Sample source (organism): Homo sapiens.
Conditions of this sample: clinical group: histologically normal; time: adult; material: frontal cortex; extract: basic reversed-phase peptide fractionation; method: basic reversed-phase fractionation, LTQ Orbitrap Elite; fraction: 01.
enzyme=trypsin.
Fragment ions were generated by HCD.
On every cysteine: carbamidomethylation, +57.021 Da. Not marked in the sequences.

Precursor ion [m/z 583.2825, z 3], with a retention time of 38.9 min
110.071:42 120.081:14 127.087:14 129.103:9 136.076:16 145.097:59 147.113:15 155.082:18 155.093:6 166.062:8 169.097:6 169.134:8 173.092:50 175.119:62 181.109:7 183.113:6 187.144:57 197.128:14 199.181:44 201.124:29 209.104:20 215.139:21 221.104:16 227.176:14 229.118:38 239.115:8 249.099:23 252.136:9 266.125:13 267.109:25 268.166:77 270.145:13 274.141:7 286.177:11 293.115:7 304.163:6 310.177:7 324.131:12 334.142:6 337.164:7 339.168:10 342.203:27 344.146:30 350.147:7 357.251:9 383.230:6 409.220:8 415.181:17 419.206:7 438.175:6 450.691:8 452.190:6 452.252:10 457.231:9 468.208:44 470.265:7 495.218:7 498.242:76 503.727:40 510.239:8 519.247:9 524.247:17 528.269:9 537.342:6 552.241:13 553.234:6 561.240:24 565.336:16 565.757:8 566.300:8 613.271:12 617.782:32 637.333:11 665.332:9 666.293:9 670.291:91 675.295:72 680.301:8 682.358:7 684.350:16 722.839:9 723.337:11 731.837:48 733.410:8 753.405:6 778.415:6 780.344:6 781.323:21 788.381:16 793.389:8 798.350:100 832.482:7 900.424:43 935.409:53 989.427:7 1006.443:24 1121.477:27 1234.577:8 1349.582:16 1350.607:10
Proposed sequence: ATIIDLDAHQGN[Deamidated]GHER (confident, 99%)
Calculated monoisotopic mass: 1746.8285 Da | Precursor error: -1.6 ppm | Matched intensity: 75% | Protein match: Histone deacetylase 11 (HDAC11, Q96DB2) | Species: Homo sapiens | Neutral mass: 1746.826 Da | Stretches of unproven order: A1-T2, G13-H14
Ion assignments: 175.119 (y1) | 304.163 (y2) | 498.242 (y4) | 613.271 (y5) | 670.291 (y6) | 798.350 (y7) | 935.409 (y8) | 468.208 (y8(2+)) | 1006.443 (y9) | 503.727 (y9(2+)) | 1121.477 (y10) | 561.240 (y10(2+)) | 617.782 (y11(2+)) | 1349.582 (y12) | 675.295 (y12(2+)) | 731.837 (y13(2+)) | 788.381 (y14(2+)) | 173.092 (b2) | 286.177 (b3) | 722.839 (b14(2+)) | 780.344 (y7-H2O) | 781.323 (y7-NH3) | 989.427 (y9-NH3) | 495.218 (y9-NH3(2+)) | 666.293 (y12-H2O(2+)) | 155.082 (b2-H2O) | 268.166 (b3-H2O) | 145.097 (a2) | 181.109 (int AH-CO) | 187.144 (int TI-CO) | 197.128 (int TI-H2O) | 199.181 (int II-CO) | 201.124 (int ID-CO) | 209.104 (int AH) | 215.139 (int TI) | 227.176 (int II) | 229.118 (int ID) | 239.115 (int HE-CO) | 249.099 (int HE-H2O) | 266.125 (int HQ) | 267.109 (int HE) | 324.131 (int DAH) | 337.164 (int AHQ) | 342.203 (int IID) | 344.146 (int DLD) | 415.181 (int DLDA) | 438.175 (int HQGN[Deamidated]) | 452.190 (int DAHQ) | 457.231 (int IDLD) | 110.071 (immonium H) | 723.337 (b14(2+) 13C)